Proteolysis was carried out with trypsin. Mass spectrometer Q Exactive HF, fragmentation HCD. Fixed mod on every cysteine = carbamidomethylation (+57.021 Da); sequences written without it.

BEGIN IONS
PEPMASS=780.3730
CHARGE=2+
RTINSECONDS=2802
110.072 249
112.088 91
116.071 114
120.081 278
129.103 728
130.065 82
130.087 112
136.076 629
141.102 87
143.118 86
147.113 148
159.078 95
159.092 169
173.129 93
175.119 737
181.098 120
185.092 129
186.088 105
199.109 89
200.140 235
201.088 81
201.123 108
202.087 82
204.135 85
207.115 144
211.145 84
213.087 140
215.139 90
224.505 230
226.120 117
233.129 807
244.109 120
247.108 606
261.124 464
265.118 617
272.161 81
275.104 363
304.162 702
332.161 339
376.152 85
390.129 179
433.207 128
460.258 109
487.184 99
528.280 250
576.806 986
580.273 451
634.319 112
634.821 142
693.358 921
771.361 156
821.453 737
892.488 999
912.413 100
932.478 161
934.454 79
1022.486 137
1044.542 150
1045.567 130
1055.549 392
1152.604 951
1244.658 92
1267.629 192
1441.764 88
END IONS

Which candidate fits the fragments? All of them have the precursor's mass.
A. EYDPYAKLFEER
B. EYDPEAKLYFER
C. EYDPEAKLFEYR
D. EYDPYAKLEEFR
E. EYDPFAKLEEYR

A
b and y ions matched to peaks: 13 for A, 8 for B, 7 for C, 11 for D and 7 for E.

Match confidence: 0.99
Fragment annotation:
imm R-17 112.088
imm F 120.081
imm Y 136.076
y1 175.119
internal DP-28 185.092
internal AK 200.140
internal DP 213.087
internal PY-28 233.129
internal PY 261.124
a2 265.118
b2-18 275.104
y2 304.162
internal PYA 332.161
internal YDP 376.152
b3-18 390.129
y3 433.207
internal PYAK 460.258
b4-18 487.184
y8(2+) 528.280
y9(2+) 576.806
y4 580.273
y10(2+) 634.319
y10(2+)+i 634.821
y5 693.358
precursor-18(2+) 771.361
y6 821.453
y7 892.488
y8 1055.549
y9 1152.604
y10 1267.629